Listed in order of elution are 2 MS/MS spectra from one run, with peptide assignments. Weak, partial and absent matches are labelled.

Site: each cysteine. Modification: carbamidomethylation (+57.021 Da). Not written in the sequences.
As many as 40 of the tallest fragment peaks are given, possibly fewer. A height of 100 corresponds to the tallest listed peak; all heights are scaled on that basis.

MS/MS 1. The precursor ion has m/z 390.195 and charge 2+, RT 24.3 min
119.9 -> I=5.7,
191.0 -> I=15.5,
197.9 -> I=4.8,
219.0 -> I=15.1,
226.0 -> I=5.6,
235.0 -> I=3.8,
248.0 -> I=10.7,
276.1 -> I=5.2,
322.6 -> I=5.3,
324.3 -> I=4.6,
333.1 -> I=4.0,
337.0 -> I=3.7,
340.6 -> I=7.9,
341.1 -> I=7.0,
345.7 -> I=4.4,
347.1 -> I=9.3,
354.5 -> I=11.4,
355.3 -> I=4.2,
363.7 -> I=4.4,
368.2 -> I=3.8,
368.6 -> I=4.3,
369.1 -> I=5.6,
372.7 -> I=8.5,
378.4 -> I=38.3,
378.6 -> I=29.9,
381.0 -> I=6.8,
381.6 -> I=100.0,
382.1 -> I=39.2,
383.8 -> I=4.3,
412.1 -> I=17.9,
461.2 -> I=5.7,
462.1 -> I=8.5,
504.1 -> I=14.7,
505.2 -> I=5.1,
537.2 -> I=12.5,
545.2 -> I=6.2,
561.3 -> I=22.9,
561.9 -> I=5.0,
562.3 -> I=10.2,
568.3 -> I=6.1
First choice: not identified

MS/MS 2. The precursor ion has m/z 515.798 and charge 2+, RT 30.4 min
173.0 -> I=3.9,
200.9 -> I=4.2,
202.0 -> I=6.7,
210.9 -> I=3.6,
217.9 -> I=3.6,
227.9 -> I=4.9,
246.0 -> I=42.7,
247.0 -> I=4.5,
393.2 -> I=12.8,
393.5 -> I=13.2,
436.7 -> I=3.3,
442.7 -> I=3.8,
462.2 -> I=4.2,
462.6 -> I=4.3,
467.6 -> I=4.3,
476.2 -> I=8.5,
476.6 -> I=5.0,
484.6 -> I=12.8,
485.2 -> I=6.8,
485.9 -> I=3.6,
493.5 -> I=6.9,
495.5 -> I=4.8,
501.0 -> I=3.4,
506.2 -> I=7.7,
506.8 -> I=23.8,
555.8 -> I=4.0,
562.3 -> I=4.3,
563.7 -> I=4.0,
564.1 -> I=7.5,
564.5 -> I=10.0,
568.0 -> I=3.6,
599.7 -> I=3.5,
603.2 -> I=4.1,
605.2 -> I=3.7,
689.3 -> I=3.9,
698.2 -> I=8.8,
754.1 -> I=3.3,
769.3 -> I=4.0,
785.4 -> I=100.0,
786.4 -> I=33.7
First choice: none found

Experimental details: The sample derives from Dyscophus guineti. The study asks which proteins give the defensive skin glue of the tomato frog Dyscophus guineti its adhesive properties. Glue (dorsal skin adhesive secretion) and mucus (limb skin secretion) from three adult frogs were compared by label-free shotgun proteomics, searched against a dorsal skin transcriptome. Conditions of this sample: time: adult. enzyme=trypsin. The mass spectrometer used for acquisition was Q Exactive. Fragment tolerance: 0.5 m/z.